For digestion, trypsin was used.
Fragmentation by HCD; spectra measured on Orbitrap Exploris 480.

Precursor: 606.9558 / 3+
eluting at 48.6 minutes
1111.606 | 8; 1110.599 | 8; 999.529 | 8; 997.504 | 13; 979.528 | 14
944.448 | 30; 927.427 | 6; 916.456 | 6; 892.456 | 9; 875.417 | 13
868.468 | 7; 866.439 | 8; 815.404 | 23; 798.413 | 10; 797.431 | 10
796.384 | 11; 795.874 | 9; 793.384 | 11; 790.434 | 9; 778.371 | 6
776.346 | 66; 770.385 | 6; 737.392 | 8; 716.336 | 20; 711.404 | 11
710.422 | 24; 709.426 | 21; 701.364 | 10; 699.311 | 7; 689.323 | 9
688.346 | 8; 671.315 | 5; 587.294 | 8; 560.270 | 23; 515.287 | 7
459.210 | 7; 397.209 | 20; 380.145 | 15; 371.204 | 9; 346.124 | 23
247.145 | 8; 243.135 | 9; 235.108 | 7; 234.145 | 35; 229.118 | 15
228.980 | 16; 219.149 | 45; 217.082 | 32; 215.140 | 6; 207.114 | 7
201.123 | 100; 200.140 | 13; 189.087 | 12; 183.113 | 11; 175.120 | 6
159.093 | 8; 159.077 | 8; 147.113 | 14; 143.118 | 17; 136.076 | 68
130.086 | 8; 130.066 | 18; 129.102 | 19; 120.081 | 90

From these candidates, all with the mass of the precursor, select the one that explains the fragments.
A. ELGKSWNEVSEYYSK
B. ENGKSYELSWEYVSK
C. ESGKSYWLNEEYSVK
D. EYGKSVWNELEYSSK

Choice A (ELGKSWNEVSEYYSK). Ion matches (b and y): 12 for A, 2 for B, 2 for C and 3 for D.

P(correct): 99%
Assigned peaks: y1 at 147.113; y2 at 234.145; y3 at 397.209; y4 at 560.270; y5 at 689.323; y6 at 776.346; y7 at 875.417; b2 at 243.135; b5 at 515.287; b6 at 701.364; b7 at 815.404; b8 at 944.448; y1-H2O at 129.102; y1-NH3 at 130.086; b8-NH3 at 927.427; a2 at 215.140; a8 at 916.456; int(SEY) at 380.145; immonium Y at 136.076; immonium W at 159.093